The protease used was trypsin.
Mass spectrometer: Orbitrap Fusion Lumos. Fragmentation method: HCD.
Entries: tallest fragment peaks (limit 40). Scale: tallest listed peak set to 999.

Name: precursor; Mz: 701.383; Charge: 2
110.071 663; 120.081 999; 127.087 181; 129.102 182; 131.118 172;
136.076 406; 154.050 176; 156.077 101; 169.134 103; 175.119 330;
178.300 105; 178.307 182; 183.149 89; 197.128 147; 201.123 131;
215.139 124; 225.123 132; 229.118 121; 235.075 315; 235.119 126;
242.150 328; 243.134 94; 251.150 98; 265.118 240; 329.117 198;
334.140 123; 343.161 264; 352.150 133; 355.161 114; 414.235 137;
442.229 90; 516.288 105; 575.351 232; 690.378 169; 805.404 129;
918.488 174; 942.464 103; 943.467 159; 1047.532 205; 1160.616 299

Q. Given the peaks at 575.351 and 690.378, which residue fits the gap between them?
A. Measured gap 115.027 versus residue mass 115.027: a match to aspartate (D).

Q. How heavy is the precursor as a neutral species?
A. 1400.751 Da, where the mass equals 2 times (m/z − 1.00728).

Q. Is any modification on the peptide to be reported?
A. The answer is no.

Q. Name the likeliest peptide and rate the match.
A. LQIELDDLVSTR
Match probability: 0.99

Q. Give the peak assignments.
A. y1 = 175.12; b2-NH3 = 225.12; b2 = 242.15; y5 = 575.35; y6 = 690.38; y7 = 805.40; y8 = 918.49; y9 = 1047.53; y10 = 1160.62

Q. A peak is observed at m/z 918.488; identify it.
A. Peak m/z 918.488 -> y8: the last 8 residues (LDDLVSTR), charge 1+.

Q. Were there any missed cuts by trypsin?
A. Missed cleavages: none.